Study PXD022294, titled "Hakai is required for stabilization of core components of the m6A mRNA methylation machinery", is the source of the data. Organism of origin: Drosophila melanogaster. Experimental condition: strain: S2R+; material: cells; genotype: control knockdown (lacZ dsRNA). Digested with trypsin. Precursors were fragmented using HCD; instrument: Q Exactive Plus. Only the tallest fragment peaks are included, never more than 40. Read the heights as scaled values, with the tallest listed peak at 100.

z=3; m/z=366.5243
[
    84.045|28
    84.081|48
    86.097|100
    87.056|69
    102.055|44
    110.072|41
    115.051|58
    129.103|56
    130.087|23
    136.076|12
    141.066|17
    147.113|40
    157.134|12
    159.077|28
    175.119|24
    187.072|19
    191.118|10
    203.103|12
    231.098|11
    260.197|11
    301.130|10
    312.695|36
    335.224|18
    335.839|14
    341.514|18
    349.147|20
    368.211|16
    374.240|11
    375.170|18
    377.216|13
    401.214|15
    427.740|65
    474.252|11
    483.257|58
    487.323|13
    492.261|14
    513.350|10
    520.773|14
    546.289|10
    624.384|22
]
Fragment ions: 147.113 [y1], 260.197 [y2], 374.240 [y3], 487.323 [y4], 624.384 [y5], 312.695 [y5^2], 377.216 [y6^2], 427.740 [y7^2], 492.261 [y8^2], 520.773 [y9^2], 115.051 [b2], 129.103 [y1-H2O], 130.087 [y1-NH3], 368.211 [y6-H2O^2], 483.257 [y8-H2O^2], 87.056 [a2], 159.077 [int GE-CO], 187.072 [int GE], 203.103 [int ET-CO], 231.098 [int ET], 84.045 [imm(E-H2O)], 84.081 [imm(K-NH3)], 86.097 [imm(L/I)], 102.055 [imm(E)], 110.072 [imm(H)]
Possible identities:
#1 GGETEHINLK	very high
Modified residues: none
Calculated mass: 1096.5513 Da
Backbone bonds with an ion: 9 of 9
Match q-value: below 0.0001
From protein: Small ubiquitin-related modifier (Sumo, O97102)
Taxon: Drosophila melanogaster